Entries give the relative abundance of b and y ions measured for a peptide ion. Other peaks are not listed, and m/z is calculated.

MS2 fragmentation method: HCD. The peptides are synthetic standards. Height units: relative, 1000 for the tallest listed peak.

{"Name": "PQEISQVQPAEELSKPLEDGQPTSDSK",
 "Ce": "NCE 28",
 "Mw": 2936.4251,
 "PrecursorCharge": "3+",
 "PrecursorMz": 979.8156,
 "msms": [[226.119, 625, "b2"], [234.145, 500, "y2"], [355.161, 625, "b3"], [468.245, 375, "b4"], [634.304, 500, "y6"], [782.404, 250, "b7"], [819.384, 250, "y8"], [910.463, 250, "b8"], [1014.492, 750, "y19^2"], [1078.521, 250, "y20^2"], [1128.056, 250, "y21^2"], [1235.601, 625, "y23^2"], [1273.591, 1000, "y12"], [1292.143, 125, "y24^2"], [1356.664, 375, "y25^2"]]}

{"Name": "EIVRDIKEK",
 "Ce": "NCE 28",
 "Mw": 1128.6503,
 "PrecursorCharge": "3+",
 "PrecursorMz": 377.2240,
 "msms": [[147.113, 180, "y1"], [202.629, 49, "y3^2"], [243.134, 33, "b2"], [259.171, 1000, "y4^2"], [276.155, 279, "y2"], [394.735, 377, "y6^2"], [404.250, 738, "y3"], [427.758, 33, "b7^2"], [444.269, 623, "y7^2"], [492.280, 164, "b8^2"], [498.303, 33, "b4"], [500.811, 115, "y8^2"], [517.334, 66, "y4"], [613.330, 180, "b5"], [632.361, 49, "y5"], [854.509, 33, "b7"]]}

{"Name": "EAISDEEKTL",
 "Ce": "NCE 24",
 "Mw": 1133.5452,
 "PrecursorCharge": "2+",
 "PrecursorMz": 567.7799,
 "msms": [[132.102, 214, "y1"], [201.087, 405, "b2"], [233.150, 190, "y2"], [314.171, 167, "b3"], [361.245, 107, "y3"], [411.198, 83, "y7^2"], [467.740, 238, "y8^2"], [490.287, 95, "y4"], [502.233, 190, "b9^2"], [619.330, 131, "y5"], [734.357, 250, "y6"], [821.389, 1000, "y7"], [902.410, 60, "b8"], [934.473, 274, "y8"], [1003.458, 95, "b9"]]}

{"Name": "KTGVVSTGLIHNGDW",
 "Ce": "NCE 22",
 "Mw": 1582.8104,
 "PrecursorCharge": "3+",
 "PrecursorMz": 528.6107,
 "msms": [[205.097, 390, "y1"], [286.674, 20, "b6^2"], [320.124, 50, "y2"], [365.708, 20, "b8^2"], [371.169, 20, "y6^2"], [386.240, 70, "b4"], [422.250, 20, "b9^2"], [427.711, 30, "y7^2"], [456.222, 40, "y8^2"], [485.308, 100, "b5"], [491.188, 20, "y4"], [506.746, 60, "y9^2"], [547.322, 50, "b11^2"], [550.262, 20, "y10^2"], [572.340, 60, "b6"], [604.343, 30, "b12^2"], [628.247, 60, "y5"], [632.854, 70, "b13^2"], [673.388, 50, "b7"], [690.367, 1000, "b14^2"], [730.409, 100, "b8"], [741.331, 140, "y6"], [843.493, 40, "b9"], [854.416, 40, "y7"], [911.437, 90, "y8"], [956.578, 10, "b10"], [1012.485, 20, "y9"]]}

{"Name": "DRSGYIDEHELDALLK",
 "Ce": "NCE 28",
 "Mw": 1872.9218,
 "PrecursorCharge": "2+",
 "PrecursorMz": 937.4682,
 "msms": [[147.113, 120, "y1"], [260.197, 110, "y2"], [272.135, 20, "b2"], [359.167, 40, "b3"], [373.281, 70, "y3"], [444.318, 190, "y4"], [559.345, 50, "y5"], [601.757, 100, "b10^2"], [658.299, 90, "b11^2"], [672.429, 60, "y6"], [692.336, 50, "b6"], [715.813, 300, "b12^2"], [751.331, 1000, "b13^2"], [807.363, 210, "b7"], [807.873, 670, "b14^2"], [864.415, 340, "b15^2"], [879.955, 360, "y15^2"], [936.406, 60, "b8"], [938.531, 60, "y8"], [1067.573, 130, "y9"], [1073.465, 30, "b9"], [1202.507, 40, "b10"], [1315.591, 30, "b11"], [1430.618, 70, "b12"]]}

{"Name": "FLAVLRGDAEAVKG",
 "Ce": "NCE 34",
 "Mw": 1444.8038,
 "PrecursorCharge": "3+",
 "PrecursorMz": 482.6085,
 "msms": [[204.134, 1000, "y2"], [261.160, 400, "b2"], [303.203, 110, "y3"], [332.197, 80, "b3"], [374.240, 60, "y4"], [508.280, 60, "y10^2"], [557.814, 100, "y11^2"], [574.320, 30, "y6"], [593.333, 530, "y12^2"], [649.875, 110, "y13^2"], [746.368, 10, "y8"], [1072.579, 30, "b10"], [1143.616, 20, "b11"]]}

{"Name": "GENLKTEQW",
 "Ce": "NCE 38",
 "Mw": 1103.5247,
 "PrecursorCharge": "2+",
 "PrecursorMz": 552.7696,
 "msms": [[187.071, 870, "b2"], [205.097, 1000, "y1"], [301.114, 880, "b3"], [333.156, 130, "y2"], [414.198, 210, "b4"], [542.293, 80, "b5"], [643.341, 180, "b6"], [691.341, 440, "y5"], [772.384, 270, "b7"], [804.425, 130, "y6"], [900.442, 130, "b8"], [918.468, 80, "y7"]]}

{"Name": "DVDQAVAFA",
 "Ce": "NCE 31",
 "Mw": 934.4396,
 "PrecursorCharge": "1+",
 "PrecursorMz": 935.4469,
 "msms": [[215.103, 230, "b2"], [237.123, 80, "y2"], [308.160, 30, "y3"], [330.130, 160, "b3"], [458.188, 260, "b4"], [529.225, 1000, "b5"], [628.294, 200, "b6"], [699.331, 70, "b7"]]}

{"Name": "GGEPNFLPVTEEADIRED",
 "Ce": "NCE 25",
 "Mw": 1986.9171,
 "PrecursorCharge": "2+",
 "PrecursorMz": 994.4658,
 "msms": [[244.093, 20, "b3"], [341.146, 20, "b4"], [419.188, 70, "y3"], [455.188, 20, "b5"], [532.273, 120, "y4"], [602.257, 150, "b6"], [637.299, 20, "y11^2"], [647.299, 30, "y5"], [693.841, 10, "y12^2"], [715.341, 530, "b7"], [718.337, 40, "y6"], [847.379, 40, "y7"], [872.923, 430, "y15^2"], [911.462, 40, "b9"], [937.444, 10, "y16^2"], [976.422, 40, "y8"], [1012.510, 10, "b10"], [1077.469, 90, "y9"], [1176.538, 20, "y10"], [1273.591, 1000, "y11"], [1386.675, 130, "y12"], [1533.743, 30, "y13"]]}

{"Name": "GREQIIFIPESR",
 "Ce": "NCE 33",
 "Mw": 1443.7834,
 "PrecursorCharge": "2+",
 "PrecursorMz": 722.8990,
 "msms": [[175.119, 1000, "y1"], [214.130, 110, "b2"], [262.151, 650, "y2"], [343.172, 210, "b3"], [391.194, 60, "y3"], [471.231, 460, "b4"], [488.246, 510, "y4"], [584.315, 140, "b5"], [601.330, 160, "y5"], [697.399, 100, "b6"], [748.399, 430, "y6"], [844.468, 290, "b7"], [861.483, 450, "y7"], [957.552, 460, "b8"], [974.567, 210, "y8"], [1183.647, 260, "b10"], [1231.668, 200, "y10"], [1270.679, 90, "b11"]]}

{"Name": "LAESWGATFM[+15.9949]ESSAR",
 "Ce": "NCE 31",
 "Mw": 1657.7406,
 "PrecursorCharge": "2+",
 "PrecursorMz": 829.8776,
 "msms": [[175.119, 227, "y1"], [185.128, 840, "b2"], [246.156, 80, "y2"], [314.171, 240, "b3"], [333.188, 120, "y3"], [401.203, 160, "b4"], [420.220, 307, "y4"], [422.187, 27, "y7^2"], [549.263, 200, "y5"], [629.780, 53, "y11^2"], [696.298, 200, "y6"], [715.341, 13, "b7"], [816.389, 13, "b8"], [843.367, 293, "y7"], [944.414, 493, "y8"], [1015.451, 307, "y9"], [1072.473, 1000, "y10"], [1258.552, 227, "y11"], [1345.584, 187, "y12"], [1474.627, 40, "y13"]]}

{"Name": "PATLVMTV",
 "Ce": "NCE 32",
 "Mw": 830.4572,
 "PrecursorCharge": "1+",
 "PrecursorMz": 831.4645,
 "msms": [[169.097, 300, "b2"], [219.134, 220, "y2"], [270.145, 710, "b3"], [350.174, 40, "y3"], [383.229, 1000, "b4"], [482.297, 580, "b5"], [613.338, 160, "b6"], [714.385, 60, "b7"]]}

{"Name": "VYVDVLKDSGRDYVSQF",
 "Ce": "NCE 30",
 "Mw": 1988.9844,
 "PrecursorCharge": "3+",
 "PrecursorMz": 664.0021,
 "msms": [[166.086, 850, "y1"], [263.139, 1000, "b2"], [294.145, 100, "y2"], [362.207, 80, "b3"], [381.177, 80, "y3"], [477.234, 390, "b4"], [576.303, 130, "b5"], [674.349, 280, "b12^2"], [689.387, 70, "b6"], [707.852, 30, "y12^2"], [755.880, 350, "b13^2"], [757.386, 110, "y13^2"], [805.415, 310, "b14^2"], [814.899, 140, "y14^2"], [848.931, 360, "b15^2"], [864.434, 340, "y15^2"], [912.960, 280, "b16^2"], [932.509, 50, "b8"], [945.965, 170, "y16^2"], [1173.517, 100, "y10"], [1301.612, 40, "y11"], [1347.690, 60, "b12"]]}

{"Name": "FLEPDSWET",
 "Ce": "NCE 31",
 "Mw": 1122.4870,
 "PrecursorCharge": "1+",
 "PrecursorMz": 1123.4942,
 "msms": [[249.108, 64, "y2"], [261.160, 458, "b2"], [390.202, 245, "b3"], [435.187, 85, "y3"], [487.255, 21, "b4"], [522.219, 21, "y4"], [602.282, 21, "b5"], [689.314, 117, "b6"], [734.299, 1000, "y6"], [863.342, 74, "y7"], [875.393, 106, "b7"], [1004.436, 43, "b8"]]}